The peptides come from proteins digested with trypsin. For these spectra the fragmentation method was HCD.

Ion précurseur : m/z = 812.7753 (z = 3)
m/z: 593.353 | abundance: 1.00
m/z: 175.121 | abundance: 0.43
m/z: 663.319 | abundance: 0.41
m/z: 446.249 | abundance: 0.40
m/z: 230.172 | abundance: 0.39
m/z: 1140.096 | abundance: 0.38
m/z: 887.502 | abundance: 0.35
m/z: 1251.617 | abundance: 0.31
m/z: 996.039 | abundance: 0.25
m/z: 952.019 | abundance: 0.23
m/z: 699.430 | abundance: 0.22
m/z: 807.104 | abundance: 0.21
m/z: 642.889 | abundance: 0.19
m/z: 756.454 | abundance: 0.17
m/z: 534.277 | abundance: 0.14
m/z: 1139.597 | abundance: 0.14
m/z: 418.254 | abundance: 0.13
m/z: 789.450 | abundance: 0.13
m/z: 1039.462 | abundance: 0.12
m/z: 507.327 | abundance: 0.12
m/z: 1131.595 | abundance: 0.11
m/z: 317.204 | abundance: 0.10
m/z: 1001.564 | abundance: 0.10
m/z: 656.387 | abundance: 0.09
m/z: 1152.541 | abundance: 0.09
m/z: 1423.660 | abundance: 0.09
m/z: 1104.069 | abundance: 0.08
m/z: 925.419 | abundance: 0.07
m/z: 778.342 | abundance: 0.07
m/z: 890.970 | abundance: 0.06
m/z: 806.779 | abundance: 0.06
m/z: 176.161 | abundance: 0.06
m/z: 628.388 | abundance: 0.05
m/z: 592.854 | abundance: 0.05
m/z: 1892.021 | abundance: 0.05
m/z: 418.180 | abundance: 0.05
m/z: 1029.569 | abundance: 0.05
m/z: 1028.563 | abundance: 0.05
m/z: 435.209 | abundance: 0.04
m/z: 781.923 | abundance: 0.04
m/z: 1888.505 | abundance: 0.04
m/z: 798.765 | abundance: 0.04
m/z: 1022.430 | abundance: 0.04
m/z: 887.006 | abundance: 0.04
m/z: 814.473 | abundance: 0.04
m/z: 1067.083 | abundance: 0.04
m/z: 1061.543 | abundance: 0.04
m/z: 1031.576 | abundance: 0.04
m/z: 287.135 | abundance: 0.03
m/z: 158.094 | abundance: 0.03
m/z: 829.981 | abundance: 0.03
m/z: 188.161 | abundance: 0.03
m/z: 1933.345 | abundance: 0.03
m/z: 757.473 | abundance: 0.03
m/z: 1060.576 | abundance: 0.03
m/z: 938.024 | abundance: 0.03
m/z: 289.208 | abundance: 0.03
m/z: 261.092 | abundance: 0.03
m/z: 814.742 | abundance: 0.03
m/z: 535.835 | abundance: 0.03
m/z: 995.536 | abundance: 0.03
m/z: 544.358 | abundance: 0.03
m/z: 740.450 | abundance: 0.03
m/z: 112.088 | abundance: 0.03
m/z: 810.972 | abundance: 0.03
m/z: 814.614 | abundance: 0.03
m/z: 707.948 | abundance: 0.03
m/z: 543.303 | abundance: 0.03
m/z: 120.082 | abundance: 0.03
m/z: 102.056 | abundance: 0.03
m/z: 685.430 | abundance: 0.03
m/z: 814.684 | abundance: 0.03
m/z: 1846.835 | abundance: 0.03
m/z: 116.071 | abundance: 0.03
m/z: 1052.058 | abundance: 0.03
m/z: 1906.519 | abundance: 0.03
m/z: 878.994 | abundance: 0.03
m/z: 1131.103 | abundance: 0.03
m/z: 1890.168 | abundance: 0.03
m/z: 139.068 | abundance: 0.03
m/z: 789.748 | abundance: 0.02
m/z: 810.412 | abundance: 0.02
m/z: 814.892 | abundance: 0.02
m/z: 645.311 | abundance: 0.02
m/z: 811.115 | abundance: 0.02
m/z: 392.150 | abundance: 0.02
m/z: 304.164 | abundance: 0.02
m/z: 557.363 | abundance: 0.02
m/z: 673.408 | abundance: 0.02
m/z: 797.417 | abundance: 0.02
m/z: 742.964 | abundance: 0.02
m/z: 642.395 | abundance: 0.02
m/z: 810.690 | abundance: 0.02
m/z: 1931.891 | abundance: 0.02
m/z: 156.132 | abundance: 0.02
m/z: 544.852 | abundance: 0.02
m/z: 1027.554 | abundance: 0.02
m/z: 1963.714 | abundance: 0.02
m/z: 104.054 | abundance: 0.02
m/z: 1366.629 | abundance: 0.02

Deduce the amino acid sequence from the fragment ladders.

The precursor's neutral mass is 2435.304 Da, given m/z 812.7753 and charge 3+.

The y ions, taken from the C-terminus, build up from water plus a proton (19.018):
y1 175.121: +156.103 = R
y2 304.164: +129.043 = E
y3 435.209: +131.045 = M
y4 534.277: +99.068 = V
y5 663.319: +129.042 = E
y6 778.342: +115.023 = D
y7 925.419: +147.077 = F
y8 1039.462: +114.043 = N
y9 1152.541: +113.079 = L/I
y10 1251.617: +99.076 = V
y11 1366.629: +115.012 = D
y12 1423.660: +57.031 = G
Interval from the last y ion to the full peptide (MH+): 1012.65 = a stretch of undetermined residues

Start at 1.007 (a proton) and follow the b series from the N-terminus:
b1 317.204: +316.197 = S with the terminal +229.16
b2 446.249: +129.045 = E
b3 543.303: +97.054 = P
b4 656.387: +113.084 = L/I

From b 656.387, y 1423.660 and the neutral mass: 357.27 = K(+229.16)

The peptide that matches is [+229.1629]-SEPIK[+229.1629]GDVLNFDEVMER, with a calculated mass of 2435.277 Da. The ladders do not distinguish L from I.

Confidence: firm, 99%
Ions assigned:
  593.35 b7²⁺
  175.12 y1
  663.32 y5
  446.25 b2
  230.17 intact tag
  887.50 b12²⁺
  1251.62 y10
  996.04 y15²⁺
  952.02 b13²⁺
  699.43 b9²⁺
  807.10 precursor-NH3³⁺
  642.89 b8²⁺
  756.45 b10²⁺
  534.28 y4
  418.25 a2
  1039.46 y8
  507.33 b5²⁺
  1131.60 b16²⁺
  317.20 b1
  1001.56 b14²⁺
  656.39 b4
  1152.54 y9
  1423.66 y12
  925.42 y7
  778.34 y6
  890.97 y13²⁺
  806.78 precursor-H2O³⁺
  418.18 y3-NH3
  435.21 y3
  1022.43 y8-NH3
  1067.08 b15²⁺
  287.14 y2-NH3
  158.09 y1-NH3
  829.98 b11²⁺
  289.21 a1
  261.09 internal-ME
  535.84 b6²⁺
  112.09 immonium R-NH3
  543.30 b3
  120.08 immonium F
  102.06 immonium E
  1052.06 y16-NH3²⁺
  878.99 b12-NH3²⁺
  645.31 y5-H2O
  392.15 internal-FDE
  304.16 y2
  104.05 immonium M
  1366.63 y11